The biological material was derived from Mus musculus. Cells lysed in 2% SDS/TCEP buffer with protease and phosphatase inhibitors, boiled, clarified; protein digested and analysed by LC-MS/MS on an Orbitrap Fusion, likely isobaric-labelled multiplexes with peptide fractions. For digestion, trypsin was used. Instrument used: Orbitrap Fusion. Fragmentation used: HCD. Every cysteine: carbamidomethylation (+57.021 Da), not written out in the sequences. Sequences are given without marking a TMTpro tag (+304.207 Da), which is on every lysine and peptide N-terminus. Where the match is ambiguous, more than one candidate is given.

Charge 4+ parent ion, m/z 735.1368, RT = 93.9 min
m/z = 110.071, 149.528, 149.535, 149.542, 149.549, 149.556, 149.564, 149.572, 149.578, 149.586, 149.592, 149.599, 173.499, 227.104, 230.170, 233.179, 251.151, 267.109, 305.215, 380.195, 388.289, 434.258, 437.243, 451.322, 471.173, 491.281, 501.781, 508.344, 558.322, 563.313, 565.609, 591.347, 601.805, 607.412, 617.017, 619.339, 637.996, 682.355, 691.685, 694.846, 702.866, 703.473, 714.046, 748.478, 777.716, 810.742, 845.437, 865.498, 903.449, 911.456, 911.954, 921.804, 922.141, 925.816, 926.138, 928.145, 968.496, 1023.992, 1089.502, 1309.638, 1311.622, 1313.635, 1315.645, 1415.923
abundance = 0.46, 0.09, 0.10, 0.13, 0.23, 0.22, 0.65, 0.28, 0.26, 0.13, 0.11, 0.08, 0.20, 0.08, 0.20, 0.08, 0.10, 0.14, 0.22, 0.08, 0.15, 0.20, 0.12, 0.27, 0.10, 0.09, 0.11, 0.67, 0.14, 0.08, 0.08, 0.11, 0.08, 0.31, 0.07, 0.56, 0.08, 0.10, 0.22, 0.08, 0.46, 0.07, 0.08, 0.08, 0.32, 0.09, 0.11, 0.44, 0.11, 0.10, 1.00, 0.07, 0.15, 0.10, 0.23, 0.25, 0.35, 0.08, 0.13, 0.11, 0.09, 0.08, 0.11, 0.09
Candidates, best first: {"EGQPEEDGKEDLHEEVGK": "99%"}
Mods: only the fixed ones | Precursor error: -0.1 ppm | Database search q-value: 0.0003 | Protein: High mobility group nucleosome-binding domain-containing protein 5 (Hmgn5, Q9JL35) | Organism: Mus musculus | Precursor neutral mass: 2936.518 Da | Order taken from the database: P4-E5, E6-D7, G8-D11
Fragment ions: 451.322 is y1; 508.344 is y2; 607.412 is y3; 865.498 is y5; 501.781 is y6^2; 558.322 is y7^2; 617.017 is y11^3; 434.258 is b1; 491.281 is b2; 619.339 is b3; 845.437 is b5; 1089.502 is b7; 911.954 is b11^2; 968.496 is b12^2; 691.685 is b13^3; 777.716 is b15^3; 810.742 is b16^3; 903.449 is b11-NH3^2; 591.347 is a3; 227.104 is internal-PE; 251.151 is internal-LH; 267.109 is internal-HE; 380.195 is internal-LHE; 471.173 is internal-PEED; 110.071 is imm. H; 305.215 is intact tag